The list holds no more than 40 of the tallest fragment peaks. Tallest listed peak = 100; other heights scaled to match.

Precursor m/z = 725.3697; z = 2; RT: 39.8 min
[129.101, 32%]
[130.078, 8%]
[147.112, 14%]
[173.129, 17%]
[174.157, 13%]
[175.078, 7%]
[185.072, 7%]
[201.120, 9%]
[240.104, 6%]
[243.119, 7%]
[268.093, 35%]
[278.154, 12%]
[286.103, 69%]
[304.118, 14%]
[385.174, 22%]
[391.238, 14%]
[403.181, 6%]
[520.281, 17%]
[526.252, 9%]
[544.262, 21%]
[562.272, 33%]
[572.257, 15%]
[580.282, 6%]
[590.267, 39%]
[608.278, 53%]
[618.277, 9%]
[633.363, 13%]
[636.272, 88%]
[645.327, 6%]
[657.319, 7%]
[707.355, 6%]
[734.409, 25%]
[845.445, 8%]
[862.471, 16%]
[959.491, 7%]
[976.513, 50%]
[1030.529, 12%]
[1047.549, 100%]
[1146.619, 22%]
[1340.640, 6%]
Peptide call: DSTVANQTLELMK, probability 99%
Mods: none | Calculated monoisotopic mass: 1448.7181 Da | Explained intensity: 53% | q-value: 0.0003 | Order taken from the database: D1-T3
What each peak is:
m/z 129.101: y1-H2O
m/z 147.112: y1
m/z 278.154: y2
m/z 286.103: b3-H2O
m/z 304.118: b3
m/z 385.174: b4-H2O
m/z 391.238: y3
m/z 403.181: b4
m/z 520.281: y4
m/z 633.363: y5
m/z 734.409: y6
m/z 845.445: y7-NH3
m/z 862.471: y7
m/z 959.491: y8-NH3
m/z 976.513: y8
m/z 1030.529: y9-NH3
m/z 1047.549: y9
m/z 1146.619: y10

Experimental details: The enzyme used for digestion was trypsin.